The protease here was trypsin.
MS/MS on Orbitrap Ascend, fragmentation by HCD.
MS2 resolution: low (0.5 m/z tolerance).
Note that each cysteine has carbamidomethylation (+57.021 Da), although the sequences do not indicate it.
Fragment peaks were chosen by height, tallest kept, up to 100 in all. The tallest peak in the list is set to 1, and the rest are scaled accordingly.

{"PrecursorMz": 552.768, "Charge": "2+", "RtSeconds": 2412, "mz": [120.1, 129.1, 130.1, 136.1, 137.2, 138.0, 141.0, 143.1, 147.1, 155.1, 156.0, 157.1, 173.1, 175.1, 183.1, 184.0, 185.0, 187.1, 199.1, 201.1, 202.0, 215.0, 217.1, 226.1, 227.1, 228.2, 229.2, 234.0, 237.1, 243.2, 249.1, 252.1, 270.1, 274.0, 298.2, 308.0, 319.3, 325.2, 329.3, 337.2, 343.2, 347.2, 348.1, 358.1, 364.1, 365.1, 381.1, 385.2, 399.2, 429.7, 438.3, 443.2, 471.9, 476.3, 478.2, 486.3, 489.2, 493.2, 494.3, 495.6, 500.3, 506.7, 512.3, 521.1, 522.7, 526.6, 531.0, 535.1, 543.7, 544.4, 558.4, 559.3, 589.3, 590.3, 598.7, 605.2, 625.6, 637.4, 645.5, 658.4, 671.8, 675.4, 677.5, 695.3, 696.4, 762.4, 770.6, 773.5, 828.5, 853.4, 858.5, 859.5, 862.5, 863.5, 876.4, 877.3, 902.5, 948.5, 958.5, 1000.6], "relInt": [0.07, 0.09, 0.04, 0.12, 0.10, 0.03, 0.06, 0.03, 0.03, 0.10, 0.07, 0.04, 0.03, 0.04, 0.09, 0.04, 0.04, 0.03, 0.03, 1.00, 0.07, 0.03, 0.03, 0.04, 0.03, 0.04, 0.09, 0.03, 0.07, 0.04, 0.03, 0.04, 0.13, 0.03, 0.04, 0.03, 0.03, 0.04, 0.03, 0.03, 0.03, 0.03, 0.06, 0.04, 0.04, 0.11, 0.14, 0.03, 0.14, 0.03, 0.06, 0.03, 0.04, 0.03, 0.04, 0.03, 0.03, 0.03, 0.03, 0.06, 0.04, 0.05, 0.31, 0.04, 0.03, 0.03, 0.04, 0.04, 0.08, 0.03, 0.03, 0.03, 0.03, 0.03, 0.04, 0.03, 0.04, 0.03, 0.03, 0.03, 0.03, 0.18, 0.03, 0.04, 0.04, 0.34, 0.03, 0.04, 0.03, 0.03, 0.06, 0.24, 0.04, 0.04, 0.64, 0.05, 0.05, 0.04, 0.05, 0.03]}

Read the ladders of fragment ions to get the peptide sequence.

The precursor at m/z 552.768 with charge 2+ has a neutral mass of 1103.521 Da.

The y series is read from the C-terminus and starts from water plus a proton (19.018):
y? 155.1: +136.1 = an open gap
y? 270.1: +115.0 = D
y? 399.2: +129.1 = E
y? 512.3: +113.1 = L/I
y? 675.4: +163.1 = Y
y? 762.4: +87.0 = S
y? 876.4: +114.0 = N
Gap between the last y ion and the whole peptide (MH+): 228.1 = possibly D + L/I, or E + V, or M + P, or N + N

b ladder, read from the N-terminal end, beginning with a proton (1.007):
b2 229.2: +228.2 = possibly D + L/I, or E + V, or M + P, or N + N
b3 343.2: +114.0 = N

Combined: <228.2>NSYLED<136.1>. These steps give only the mass of each gap. Mass does not tell L from I, so L stands for either.

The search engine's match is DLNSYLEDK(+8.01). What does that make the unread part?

228.2: DL, 228.111 by calculation
136.1: K(+8.01), 136.109 by calculation
The whole peptide comes to 1103.523 Da, against 1103.521 measured.

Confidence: high
Fragment ions:
m/z 136.1: immonium Y
m/z 155.1: y1
m/z 201.1: a2
m/z 229.2: b2
m/z 270.1: y2
m/z 325.2: b3-H2O
m/z 343.2: b3
m/z 381.1: y3-H2O
m/z 399.2: y3
m/z 512.3: y4
m/z 543.7: precursor-H2O²⁺
m/z 658.4: y5-NH3
m/z 675.4: y5
m/z 762.4: y6
m/z 858.5: y7-H2O
m/z 859.5: y7-NH3
m/z 876.4: y7
m/z 877.3: y7 iso1